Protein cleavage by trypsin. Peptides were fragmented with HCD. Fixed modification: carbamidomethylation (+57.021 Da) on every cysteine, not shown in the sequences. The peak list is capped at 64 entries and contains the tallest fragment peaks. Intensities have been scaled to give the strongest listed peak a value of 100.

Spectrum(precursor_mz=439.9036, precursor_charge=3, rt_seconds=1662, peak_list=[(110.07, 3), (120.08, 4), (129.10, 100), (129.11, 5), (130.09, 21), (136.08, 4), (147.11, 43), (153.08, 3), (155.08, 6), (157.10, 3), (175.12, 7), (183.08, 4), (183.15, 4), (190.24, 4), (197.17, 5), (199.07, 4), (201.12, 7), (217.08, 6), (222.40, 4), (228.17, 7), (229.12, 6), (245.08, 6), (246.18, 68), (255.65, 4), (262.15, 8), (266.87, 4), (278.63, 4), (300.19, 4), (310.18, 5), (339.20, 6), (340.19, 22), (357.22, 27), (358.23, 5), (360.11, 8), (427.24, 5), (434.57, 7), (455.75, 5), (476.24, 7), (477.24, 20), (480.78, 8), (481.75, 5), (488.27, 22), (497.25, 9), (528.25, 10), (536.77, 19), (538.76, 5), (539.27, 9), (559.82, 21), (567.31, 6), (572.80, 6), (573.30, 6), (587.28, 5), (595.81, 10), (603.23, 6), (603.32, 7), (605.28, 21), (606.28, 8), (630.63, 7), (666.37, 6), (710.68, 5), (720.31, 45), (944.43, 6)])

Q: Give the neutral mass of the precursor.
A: 1316.689 Da, the result of (m/z minus 1.00728) times 3.

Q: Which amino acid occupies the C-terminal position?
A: It is lysine (K).

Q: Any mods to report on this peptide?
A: Yes, deamidation on N6.

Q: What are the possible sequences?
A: KLDIKN[Deamidated]EDDVK
Certainty: 0.99

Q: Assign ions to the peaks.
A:
129.10 y1-H2O
130.09 y1-NH3
147.11 y1
201.12 internal LD-CO
217.08 internal N[Deamidated]E-CO
228.17 y2-H2O
229.12 internal LD
245.08 internal N[Deamidated]E
246.18 y2
339.20 b3-H2O
340.19 b3-NH3
357.22 b3
360.11 internal N[Deamidated]ED
476.24 y4
528.25 b9-NH3++
536.77 b9++
538.76 y9++
587.28 y5-H2O
605.28 y5
720.31 y6

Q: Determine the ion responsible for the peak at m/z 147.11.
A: The m/z 147.11 peak is y1, meaning the last residue (K), charge 1+.

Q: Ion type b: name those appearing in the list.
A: b3 and b9.

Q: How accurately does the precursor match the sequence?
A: The theoretical value, m/z 439.9014, yields a relative error of +5.0 ppm.